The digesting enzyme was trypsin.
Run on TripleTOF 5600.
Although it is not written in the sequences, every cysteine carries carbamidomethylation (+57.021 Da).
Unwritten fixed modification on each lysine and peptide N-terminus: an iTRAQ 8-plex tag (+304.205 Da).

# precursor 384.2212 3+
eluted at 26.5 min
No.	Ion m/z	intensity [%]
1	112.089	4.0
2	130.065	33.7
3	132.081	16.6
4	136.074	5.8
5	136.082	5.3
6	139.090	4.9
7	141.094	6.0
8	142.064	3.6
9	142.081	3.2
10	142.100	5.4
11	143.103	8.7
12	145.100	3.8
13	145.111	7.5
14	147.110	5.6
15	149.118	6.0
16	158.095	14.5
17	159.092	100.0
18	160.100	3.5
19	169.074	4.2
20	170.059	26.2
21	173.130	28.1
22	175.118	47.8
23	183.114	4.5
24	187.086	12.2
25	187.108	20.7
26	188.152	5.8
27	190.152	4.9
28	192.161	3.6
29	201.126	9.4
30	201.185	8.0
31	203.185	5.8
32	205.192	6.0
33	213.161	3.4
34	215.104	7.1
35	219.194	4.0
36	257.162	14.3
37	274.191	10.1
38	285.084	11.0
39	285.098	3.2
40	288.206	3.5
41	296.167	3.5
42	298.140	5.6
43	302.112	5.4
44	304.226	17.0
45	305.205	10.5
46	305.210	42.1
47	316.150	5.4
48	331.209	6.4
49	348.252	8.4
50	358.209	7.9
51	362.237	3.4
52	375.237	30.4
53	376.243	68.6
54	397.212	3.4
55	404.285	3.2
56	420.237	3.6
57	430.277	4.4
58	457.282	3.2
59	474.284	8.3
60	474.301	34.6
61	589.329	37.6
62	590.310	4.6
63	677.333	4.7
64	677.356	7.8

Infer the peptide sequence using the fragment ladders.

The neutral mass is 1149.642 Da for the 3+ precursor at m/z 384.2212.

y series, read from the C-terminus, beginning at water plus a proton (19.018):
y1 175.118: +156.100 = R
y2 274.191: +99.073 = V
y3 375.237: +101.046 = T
y4 474.301: +99.064 = V
y5 589.329: +115.028 = D
From the final y ion to the whole peptide (MH+): 561.32 = possibly A + W, or E + Q, after taking off the terminal +304.21

From a start of one proton (1.007), the b ions read from the N-terminal end:
b1 376.243: +375.236 = A with the terminal +304.21
b3 677.356: +301.113 = possibly D + W

From b 376.243, y 589.329 and the neutral mass: 186.08 = W

The matching peptide is AWDVTVR; 1149.645 Da is its calculated mass.

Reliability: confident, 99%
Peak annotations: y1 (175.118); y2 (274.191); y3 (375.237); y4 (474.301); y5 (589.329); b1 (376.243); b3 (677.356); y1-NH3 (158.095); y2-NH3 (257.162); y3-NH3 (358.209); y4-NH3 (457.282); a1 (348.252); int DV-CO (187.108); int DV (215.104); int DVT-H2O (298.140); int WD (302.112); int DVT (316.150); imm. W (159.092); intact tag (305.210)